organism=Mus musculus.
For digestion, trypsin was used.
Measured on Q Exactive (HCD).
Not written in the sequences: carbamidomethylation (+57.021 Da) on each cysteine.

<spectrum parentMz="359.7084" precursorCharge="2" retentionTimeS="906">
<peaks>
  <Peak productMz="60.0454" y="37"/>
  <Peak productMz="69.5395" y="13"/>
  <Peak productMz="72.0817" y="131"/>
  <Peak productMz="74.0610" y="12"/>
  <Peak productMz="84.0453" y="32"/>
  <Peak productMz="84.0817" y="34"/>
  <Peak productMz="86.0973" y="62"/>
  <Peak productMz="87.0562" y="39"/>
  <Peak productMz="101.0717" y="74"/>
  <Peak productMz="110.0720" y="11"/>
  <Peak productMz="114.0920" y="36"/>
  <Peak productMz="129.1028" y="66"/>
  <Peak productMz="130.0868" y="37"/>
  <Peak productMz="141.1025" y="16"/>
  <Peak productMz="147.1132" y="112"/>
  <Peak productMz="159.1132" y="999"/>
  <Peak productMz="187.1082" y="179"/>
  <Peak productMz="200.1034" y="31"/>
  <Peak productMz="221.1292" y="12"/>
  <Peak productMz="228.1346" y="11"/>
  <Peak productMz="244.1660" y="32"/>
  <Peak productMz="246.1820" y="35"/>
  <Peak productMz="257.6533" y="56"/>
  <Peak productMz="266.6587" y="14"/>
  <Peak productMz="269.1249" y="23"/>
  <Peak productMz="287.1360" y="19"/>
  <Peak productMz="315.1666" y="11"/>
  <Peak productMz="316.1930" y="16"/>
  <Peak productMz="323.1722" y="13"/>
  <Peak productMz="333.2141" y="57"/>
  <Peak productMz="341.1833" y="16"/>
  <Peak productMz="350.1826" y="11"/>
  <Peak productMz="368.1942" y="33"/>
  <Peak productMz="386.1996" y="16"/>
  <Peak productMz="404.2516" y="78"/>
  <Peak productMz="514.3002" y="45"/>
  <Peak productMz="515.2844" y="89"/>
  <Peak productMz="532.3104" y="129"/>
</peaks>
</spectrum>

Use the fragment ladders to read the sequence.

The precursor appears at m/z 359.7084 with charge 2+; its neutral mass is 717.402 Da.

y ladder (C-terminus first), start = water + proton (19.018):
y1 147.1132: +128.0954 = K
y2 246.1820: +99.0688 = V
y3 333.2141: +87.0321 = S
y4 404.2516: +71.0375 = A
y5 532.3104: +128.0588 = Q
Going from the last y ion to the whole peptide (MH+): 186.10 = a gap, perhaps W, or S + V

Reading from the N-terminal end, the b series starts at a proton (1.007):
b2 187.1082: +186.1009 = a gap, perhaps S + V
b3 315.1666: +128.0584 = Q

These singly charged ions give only part of the sequence: [186.1009]QASVK.

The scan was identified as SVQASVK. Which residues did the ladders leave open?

186.1009 = SV (calculated 186.100)
Total: 717.402 Da calculated, 717.402 Da from the precursor.

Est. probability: 99%
What each peak is: 60.0454 a1 | 72.0817 imm V | 84.0453 imm Q-17 | 84.0817 imm K-17 | 101.0717 imm Q | 129.1028 y1-18 | 130.0868 y1-17 | 147.1132 y1 | 159.1132 a2 | 187.1082 b2 | 200.1034 internal-QA | 228.1346 internal-VQ | 246.1820 y2 | 257.6533 y5-18^2+ | 266.6587 y5^2+ | 269.1249 internal-QAS-18 | 287.1360 internal-QAS | 315.1666 b3 | 316.1930 y6^2+ | 333.2141 y3 | 368.1942 b4-18 | 404.2516 y4 | 514.3002 y5-18 | 515.2844 y5-17 | 532.3104 y5